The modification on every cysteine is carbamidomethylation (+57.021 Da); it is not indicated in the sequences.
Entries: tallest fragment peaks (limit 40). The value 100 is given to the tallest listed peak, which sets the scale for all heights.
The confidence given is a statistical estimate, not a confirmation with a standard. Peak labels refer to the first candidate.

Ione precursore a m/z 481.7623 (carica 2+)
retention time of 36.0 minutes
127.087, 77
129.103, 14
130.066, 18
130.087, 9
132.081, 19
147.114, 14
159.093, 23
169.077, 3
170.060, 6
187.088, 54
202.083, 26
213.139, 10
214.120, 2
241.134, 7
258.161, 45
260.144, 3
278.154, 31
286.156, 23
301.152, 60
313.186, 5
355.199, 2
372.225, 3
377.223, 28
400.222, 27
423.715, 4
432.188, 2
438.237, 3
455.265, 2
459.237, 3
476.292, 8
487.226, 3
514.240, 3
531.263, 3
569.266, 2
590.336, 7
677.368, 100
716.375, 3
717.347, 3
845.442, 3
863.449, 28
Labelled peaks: y1 147.114; y2 278.154; y3 377.223; y4 476.292; y5 590.336; y6 677.368; y7 863.449; b2 286.156; y1-H2O 129.103; y1-NH3 130.087; y2-H2O 260.144; y7-H2O 845.442; y7-NH3²⁺ 423.715; a2 258.161; int(SN) 202.083; int(NV) 214.120; int(SNV) 301.152; int(NVV) 313.186; int(SNVV) 400.222; imm W 159.093
Proposed peptide: VWSNVVMK
Certainty: confident, 99%
Other contenders: none in contention
Modified residues: none; Elemental formula: C44H71N11O11S; Calculated mass: 961.5055 Da; Source protein: Alpha- and gamma-adaptin-binding protein p34 (AAGAB, Q6PD74); Location: 170-177; Observed mass: 961.510 Da

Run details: The sample analysed here came from Homo sapiens. Fragmentation was carried out by HCD.